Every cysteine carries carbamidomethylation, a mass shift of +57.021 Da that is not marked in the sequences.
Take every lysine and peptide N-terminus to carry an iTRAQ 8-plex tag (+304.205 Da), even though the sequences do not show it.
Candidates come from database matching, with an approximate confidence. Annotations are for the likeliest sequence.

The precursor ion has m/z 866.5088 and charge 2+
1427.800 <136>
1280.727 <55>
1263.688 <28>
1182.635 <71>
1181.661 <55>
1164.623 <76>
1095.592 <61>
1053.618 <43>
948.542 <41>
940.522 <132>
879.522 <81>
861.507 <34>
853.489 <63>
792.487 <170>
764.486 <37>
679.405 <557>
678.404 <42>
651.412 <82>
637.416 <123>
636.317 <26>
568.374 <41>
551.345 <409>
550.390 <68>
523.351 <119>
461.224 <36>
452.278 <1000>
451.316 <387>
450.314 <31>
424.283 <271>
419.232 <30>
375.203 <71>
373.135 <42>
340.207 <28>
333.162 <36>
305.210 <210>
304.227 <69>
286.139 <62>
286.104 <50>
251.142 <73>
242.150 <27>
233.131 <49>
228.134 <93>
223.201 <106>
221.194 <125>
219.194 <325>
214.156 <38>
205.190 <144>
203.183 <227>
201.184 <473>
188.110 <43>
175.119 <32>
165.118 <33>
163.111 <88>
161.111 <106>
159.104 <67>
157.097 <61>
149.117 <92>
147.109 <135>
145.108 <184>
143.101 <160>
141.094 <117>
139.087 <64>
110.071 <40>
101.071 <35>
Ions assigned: {"451.316": "y1", "550.390": "y2", "637.416": "y3", "853.489": "y5", "940.522": "y6", "1181.661": "y8", "1280.727": "y9", "452.278": "b1", "551.345": "b2", "679.405": "b3", "792.487": "b4", "879.522": "b5", "1095.592": "b7", "1182.635": "b8", "861.507": "b5-H2O", "948.542": "b6-H2O", "1164.623": "b8-H2O", "1263.688": "b9-H2O", "424.283": "a1", "523.351": "a2", "651.412": "a3", "214.156": "int. QI-CO", "228.134": "int. VQ", "242.150": "int. QI", "101.071": "imm. Q", "305.210": "cleaved tag"}
Proposed peptide: FVQISSESVK (high)
PTMs: only the fixed ones
Formula: C64[13C]14H130N18[15N]2O23
Error: +0.1 ppm
Bond coverage: 8 of 9
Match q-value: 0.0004
Source protein: Heat shock protein 90 (PTTT1_LOCUS36965, A0A8J9SS28)
Position in protein: 559-568
Precursor neutral mass: 1731.003 Da
Order taken from the database: S6-E7

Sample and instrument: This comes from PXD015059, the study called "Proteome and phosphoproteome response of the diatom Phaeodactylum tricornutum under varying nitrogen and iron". This one is from Phaeodactylum tricornutum. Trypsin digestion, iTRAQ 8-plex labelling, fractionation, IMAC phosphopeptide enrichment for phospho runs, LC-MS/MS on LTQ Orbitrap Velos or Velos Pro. For digestion, trypsin was used. Instrument: LTQ Orbitrap Velos.